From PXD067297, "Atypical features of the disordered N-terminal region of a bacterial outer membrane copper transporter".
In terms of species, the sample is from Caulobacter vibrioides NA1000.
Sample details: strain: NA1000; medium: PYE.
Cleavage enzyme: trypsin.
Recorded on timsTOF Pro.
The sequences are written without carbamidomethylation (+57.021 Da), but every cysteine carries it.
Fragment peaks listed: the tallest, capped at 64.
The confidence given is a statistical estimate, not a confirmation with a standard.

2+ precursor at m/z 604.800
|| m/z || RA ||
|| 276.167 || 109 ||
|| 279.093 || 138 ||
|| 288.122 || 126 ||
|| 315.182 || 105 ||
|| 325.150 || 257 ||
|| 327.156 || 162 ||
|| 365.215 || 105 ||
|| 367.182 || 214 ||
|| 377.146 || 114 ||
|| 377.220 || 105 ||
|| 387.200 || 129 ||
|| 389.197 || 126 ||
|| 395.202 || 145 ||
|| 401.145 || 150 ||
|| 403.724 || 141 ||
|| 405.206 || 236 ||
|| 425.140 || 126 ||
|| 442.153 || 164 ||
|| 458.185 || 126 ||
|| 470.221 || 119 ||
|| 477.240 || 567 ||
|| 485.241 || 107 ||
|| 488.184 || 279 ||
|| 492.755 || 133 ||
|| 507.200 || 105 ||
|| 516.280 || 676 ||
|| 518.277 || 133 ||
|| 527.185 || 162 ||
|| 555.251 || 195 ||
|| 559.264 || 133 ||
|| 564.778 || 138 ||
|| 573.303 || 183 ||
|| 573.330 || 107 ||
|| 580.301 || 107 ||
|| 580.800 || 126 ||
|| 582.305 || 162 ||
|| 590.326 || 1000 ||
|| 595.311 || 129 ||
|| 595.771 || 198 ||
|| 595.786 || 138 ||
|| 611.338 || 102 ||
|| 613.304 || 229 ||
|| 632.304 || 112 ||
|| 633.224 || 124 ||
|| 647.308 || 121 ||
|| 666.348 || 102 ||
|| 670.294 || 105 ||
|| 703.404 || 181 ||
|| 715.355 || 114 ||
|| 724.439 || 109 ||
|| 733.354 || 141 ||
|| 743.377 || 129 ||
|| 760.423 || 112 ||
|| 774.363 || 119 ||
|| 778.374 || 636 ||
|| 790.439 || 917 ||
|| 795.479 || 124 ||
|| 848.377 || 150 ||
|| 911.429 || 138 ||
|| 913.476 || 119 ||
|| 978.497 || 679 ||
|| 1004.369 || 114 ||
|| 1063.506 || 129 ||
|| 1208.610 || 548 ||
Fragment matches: 276.17 y2, 288.12 b3, 377.15 internal-TGMS, 401.15 b4-H2O, 477.24 y4, 488.18 b5-H2O, 573.30 y5-NH3, 590.33 y5, 595.79 parent-H2O²⁺, 703.40 y6, 790.44 y7, 978.50 y9
Leading candidate: ETGMSLLNSTR
Assignment confidence: 99%
Alternatives: none
Formula: C48H85N15O19S
Monoisotopic mass: 1207.5867 Da
Explained intensity: 34%
Bond coverage: 7 of 10
Protein: Elongation factor G (fusA, B8H414)
Protein positions: 336-346
Species: Caulobacter vibrioides
Peptide ends: one end was not made by the enzyme